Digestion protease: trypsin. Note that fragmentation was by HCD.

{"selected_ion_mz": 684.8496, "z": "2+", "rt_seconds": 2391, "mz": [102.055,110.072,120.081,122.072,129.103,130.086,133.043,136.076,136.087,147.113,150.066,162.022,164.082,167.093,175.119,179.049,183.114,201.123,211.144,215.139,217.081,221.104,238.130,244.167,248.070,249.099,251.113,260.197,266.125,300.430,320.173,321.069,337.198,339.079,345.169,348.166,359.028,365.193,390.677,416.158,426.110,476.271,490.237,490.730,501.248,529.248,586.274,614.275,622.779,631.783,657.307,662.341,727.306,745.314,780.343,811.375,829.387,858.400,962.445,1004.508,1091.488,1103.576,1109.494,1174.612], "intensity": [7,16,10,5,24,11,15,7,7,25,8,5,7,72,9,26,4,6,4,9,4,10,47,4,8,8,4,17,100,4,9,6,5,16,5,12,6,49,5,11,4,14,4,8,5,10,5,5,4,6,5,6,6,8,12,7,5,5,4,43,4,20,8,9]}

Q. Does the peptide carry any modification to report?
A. Yes. Present: carbamidomethylation on the N-terminus and carbamidomethylation on C6.

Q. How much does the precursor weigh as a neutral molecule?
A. It comes to 1367.685 Da, via (m/z − 1.00728) × 2.

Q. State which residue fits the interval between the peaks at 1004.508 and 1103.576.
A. Measured gap 99.068 versus residue mass 99.068: a match to valine (V).

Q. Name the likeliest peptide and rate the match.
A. [Carbamidomethyl]-HAVPSC[Carbamidomethyl]AISEIK
Certainty: 85%

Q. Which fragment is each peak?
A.
imm(E): 102.055
imm(H): 110.072
y1-H2O: 129.103
y1-NH3: 130.086
imm(C(cam)): 133.043
y1: 147.113
a1: 167.093
int. IS-H2O: 183.114
int. IS: 201.123
int. SE: 217.081
a2: 238.130
int. SC[Carbamidomethyl]: 248.070
y2: 260.197
b2: 266.125
a3: 337.198
b3: 365.193
b7^2: 390.677
int. PSC[Carbamidomethyl]A: 416.158
y4: 476.271
b9^2: 490.730
b7: 780.343
b9-H2O: 962.445
y9: 1004.508
b10-H2O: 1091.488
y10: 1103.576
b10: 1109.494
y11: 1174.612

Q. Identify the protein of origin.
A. Transcobalamin 1 (TCN1, A0A0B4UD87, Leucoraja erinaceus), residues 156 to 167.

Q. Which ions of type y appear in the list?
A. y1, y2, y4, y9, y10 and y11.

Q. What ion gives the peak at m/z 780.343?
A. The ion observed at m/z 780.343 is b7. It represents the first 7 residues (HAVPSCA), charge 1+.

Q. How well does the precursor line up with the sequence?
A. Computed m/z 684.8506, giving -1.5 ppm error.